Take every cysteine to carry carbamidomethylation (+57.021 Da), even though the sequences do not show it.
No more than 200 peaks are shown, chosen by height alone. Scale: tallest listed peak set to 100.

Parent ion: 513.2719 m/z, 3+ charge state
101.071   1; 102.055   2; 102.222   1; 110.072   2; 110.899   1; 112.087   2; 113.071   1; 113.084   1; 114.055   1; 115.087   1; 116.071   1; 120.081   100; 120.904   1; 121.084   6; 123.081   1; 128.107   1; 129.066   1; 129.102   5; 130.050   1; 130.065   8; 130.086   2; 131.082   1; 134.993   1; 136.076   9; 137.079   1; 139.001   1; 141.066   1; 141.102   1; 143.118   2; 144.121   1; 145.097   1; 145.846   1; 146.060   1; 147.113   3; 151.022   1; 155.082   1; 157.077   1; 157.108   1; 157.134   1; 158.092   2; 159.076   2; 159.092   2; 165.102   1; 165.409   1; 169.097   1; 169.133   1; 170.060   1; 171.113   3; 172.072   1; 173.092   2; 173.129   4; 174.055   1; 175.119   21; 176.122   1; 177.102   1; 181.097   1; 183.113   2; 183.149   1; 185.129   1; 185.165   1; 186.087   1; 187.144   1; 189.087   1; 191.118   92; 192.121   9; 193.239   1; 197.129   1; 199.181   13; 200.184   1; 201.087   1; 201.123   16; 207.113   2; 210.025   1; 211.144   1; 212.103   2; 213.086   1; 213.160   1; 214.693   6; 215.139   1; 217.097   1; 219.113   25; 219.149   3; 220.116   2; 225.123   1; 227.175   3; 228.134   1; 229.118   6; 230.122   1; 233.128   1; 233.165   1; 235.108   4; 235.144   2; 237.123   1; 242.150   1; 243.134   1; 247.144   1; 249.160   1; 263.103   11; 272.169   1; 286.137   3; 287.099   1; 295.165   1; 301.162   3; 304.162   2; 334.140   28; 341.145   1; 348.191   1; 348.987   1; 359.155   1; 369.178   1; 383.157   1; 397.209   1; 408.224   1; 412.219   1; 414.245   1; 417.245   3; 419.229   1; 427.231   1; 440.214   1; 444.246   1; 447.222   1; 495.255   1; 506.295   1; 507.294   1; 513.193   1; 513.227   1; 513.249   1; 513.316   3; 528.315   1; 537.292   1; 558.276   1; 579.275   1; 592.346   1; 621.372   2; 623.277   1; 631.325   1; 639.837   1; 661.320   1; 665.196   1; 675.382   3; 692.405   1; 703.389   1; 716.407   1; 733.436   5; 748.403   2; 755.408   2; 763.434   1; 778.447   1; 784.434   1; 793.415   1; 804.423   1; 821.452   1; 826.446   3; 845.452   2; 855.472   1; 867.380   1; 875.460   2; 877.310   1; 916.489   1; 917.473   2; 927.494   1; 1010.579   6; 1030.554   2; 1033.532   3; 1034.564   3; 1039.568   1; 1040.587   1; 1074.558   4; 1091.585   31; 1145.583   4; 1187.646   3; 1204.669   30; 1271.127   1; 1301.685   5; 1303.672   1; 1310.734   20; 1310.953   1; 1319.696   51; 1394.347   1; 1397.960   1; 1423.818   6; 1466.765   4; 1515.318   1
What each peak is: nothing assigned
Peptide candidates: not identified
Neutral mass: 1536.794 Da

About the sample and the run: Sample organism: Nicotiana benthamiana. Sample conditions: material: leaf; extract: streptavidin-enriched biotinylated proteins; treatment: biotin labelling; method: Q Exactive HF, top7; pooled peak list. The proteins had been digested by trypsin. Charge deconvolution was applied to those fragments whose charge was readable.